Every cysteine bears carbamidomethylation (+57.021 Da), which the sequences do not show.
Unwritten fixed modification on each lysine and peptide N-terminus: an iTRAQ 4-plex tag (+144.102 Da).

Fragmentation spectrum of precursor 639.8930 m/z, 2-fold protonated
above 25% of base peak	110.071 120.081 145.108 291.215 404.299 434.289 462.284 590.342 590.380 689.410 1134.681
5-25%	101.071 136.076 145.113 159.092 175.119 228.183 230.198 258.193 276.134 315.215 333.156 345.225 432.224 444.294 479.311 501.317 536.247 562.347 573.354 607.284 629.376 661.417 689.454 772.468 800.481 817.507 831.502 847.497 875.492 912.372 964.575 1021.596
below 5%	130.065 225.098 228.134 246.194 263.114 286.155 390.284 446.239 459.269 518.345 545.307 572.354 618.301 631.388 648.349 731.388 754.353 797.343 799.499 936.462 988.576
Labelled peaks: 291.215 [y1], 404.299 [y2], 590.380 [y3], 689.454 [y4], 345.225 [y4^2], 817.507 [y5], 964.575 [y6], 1021.596 [y7], 258.193 [b1], 315.215 [b2], 462.284 [b3], 590.342 [b4], 689.410 [b5], 875.492 [b6], 988.576 [b7], 573.354 [y3-NH3], 800.481 [y5-NH3], 230.198 [a1], 434.289 [a3], 562.347 [a4], 661.417 [a5], 847.497 [a6], 631.388 [precursor-NH3^2], 228.134 [int QV], 276.134 [int FQ], 286.155 [int VW], 333.156 [int GFQ], 432.224 [int GFQV], 101.071 [immonium Q], 120.081 [immonium F], 159.092 [immonium W], 145.108 [intact tag]
Proposed peptide: LGFQVWLK
Confidence: 99%
Modified residues: only the fixed ones
Formula: C58[13C]6H99N13[15N]2O12
Monoisotopic mass: 1277.7740 Da
Mass error: -2.0 ppm
Intensity explained: 72%
Neutral mass: 1277.771 Da
Residues whose order the peaks leave open: none

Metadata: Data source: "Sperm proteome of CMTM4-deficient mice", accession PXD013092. Source species: Mus musculus. Sample conditions: material: sperm; itraq mix: Cmtm4 knockout and wild type. Enzyme: trypsin. Instrument of acquisition: Q Exactive.